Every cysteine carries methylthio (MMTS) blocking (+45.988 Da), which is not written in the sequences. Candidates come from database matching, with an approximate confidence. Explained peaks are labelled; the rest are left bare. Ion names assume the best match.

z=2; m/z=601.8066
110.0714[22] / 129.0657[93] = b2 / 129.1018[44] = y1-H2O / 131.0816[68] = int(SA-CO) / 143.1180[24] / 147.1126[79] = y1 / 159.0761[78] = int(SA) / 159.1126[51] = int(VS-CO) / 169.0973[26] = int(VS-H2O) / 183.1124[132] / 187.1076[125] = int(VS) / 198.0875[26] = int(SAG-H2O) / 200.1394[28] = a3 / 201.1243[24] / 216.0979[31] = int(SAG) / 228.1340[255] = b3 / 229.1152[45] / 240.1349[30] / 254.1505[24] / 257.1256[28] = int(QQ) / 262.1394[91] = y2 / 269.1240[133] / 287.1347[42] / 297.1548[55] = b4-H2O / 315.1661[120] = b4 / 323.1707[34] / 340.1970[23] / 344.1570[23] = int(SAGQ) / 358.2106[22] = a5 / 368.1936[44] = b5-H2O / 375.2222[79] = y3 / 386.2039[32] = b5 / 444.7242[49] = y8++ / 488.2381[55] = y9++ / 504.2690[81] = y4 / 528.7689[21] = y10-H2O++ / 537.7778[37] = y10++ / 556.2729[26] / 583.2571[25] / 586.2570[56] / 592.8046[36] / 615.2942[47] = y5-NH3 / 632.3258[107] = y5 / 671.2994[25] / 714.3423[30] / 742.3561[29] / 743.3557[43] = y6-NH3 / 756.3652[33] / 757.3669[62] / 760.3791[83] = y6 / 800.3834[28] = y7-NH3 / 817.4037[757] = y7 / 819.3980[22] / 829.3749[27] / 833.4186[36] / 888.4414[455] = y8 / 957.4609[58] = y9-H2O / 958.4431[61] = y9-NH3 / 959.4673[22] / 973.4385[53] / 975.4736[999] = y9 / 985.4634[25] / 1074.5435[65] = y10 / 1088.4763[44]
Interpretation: GAVSAGQQELDK [high, 99%]
Modified residues: none; Chemical formula: C49H83N15O20; Mass error: +4.0 ppm; Intensity explained: 80%; Cleavages seen: 10 of 11; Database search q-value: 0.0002; Neutral mass: 1201.599 Da; Residues the ladder does not order: G1-A2

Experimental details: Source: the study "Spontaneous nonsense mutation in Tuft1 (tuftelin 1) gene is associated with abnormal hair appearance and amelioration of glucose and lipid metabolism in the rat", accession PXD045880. This one is from Rattus norvegicus. The sample: strain: BXH6 recombinant inbred; material: liver; genotype: Tuft1 nonsense mutant. Protease for the digest: trypsin. Fragmentation by HCD; spectra measured on Orbitrap Exploris 480.